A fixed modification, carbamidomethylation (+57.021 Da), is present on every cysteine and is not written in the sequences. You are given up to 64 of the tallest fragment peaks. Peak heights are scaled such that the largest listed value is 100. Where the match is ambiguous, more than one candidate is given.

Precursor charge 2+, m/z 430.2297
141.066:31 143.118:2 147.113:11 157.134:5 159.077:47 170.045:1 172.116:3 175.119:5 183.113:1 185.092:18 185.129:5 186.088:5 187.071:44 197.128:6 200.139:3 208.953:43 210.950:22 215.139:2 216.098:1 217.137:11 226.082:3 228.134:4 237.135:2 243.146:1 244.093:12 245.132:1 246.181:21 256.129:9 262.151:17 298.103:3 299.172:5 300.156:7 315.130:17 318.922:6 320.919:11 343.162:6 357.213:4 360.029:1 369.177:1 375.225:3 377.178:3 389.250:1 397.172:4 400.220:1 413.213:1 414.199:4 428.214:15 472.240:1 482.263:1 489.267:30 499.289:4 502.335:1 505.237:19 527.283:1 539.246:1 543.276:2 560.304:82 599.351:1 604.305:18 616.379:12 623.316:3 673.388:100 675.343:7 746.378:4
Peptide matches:
* GELANEVK (99%)
Mods: none
Elemental formula: C36H62N10O14
Precursor error: +0.2 ppm
Intensity explained: 60%
Backbone bonds with an ion: 6 of 7
Species: Mus musculus
Precursor neutral mass: 858.445 Da
Peak identities: {"y1": 147.113, "internal-LA-28": 157.134, "a2": 159.077, "internal-LA": 185.129, "internal-AN": 186.088, "b2": 187.071, "internal-NE-28": 216.098, "internal-NE-18": 226.082, "internal-NE": 244.093, "y2": 246.181, "internal-LAN": 299.172, "b3": 300.156, "internal-ANE": 315.130, "internal-NEV": 343.162, "y3-18": 357.213, "y3": 375.225, "internal-ANEV": 414.199, "internal-ELAN": 428.214, "y4-17": 472.240, "y4": 489.267, "y5-17": 543.276, "y5": 560.304, "y6": 673.388}

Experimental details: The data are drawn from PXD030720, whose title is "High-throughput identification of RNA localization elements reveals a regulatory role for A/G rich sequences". Species of origin: Mus musculus. Experimental condition: material: RNA pull-down eluate from differentiated neuronal cell lysate; extract: desthiobiotinylated RNA affinity purification. Digestion enzyme: trypsin. MS instrument: Q Exactive HF. Where isotope peaks gave a fragment's charge, it was converted to its singly charged m/z.